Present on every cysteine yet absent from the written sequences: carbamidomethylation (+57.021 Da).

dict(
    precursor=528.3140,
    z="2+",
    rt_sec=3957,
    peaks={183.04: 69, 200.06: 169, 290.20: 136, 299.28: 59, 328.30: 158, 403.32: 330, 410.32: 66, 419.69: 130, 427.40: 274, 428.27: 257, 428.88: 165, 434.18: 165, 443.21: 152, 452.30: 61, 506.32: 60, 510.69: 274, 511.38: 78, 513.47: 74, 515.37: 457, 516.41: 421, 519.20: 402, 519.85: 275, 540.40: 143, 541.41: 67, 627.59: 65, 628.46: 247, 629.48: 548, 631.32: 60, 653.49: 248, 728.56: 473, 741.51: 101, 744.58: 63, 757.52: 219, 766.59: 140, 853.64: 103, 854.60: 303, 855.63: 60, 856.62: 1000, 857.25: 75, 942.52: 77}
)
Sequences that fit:
- AQQVLLIDR: 99%
Formula: C46H82N14O14 | Mass error: -0.0 ppm | Explained intensity: 60% | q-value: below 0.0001 | From protein: SpoU rRNA Methylase family protein (NWMN_1048, A0A0H3KFV4) | Position in protein: 104-112 | Taxon: Staphylococcus aureus | Precursor neutral mass: 1054.613 Da | Order not shown by the fragments: A1-Q2, D8-R9
Identified fragments: 856.62 = y7, 629.48 = y5, 728.56 = y6, 516.41 = y4, 519.20 = p-18^2, 403.32 = y3, 427.40 = b4, 653.49 = b6, 200.06 = b2, 428.88 = y7^2, 328.30 = b3, 540.40 = b5, 766.59 = b7, 290.20 = y2, 853.64 = a8, 183.04 = b2-17, 541.41 = b5 iso1, 410.32 = b4-17

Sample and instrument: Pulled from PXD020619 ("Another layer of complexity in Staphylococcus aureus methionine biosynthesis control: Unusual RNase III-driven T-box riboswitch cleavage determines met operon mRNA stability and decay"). The sample was sourced from Staphylococcus aureus subsp. aureus str. Newman. Enzyme: trypsin. Fragmentation = CID. Fragment m/z values are accurate only to about 0.5.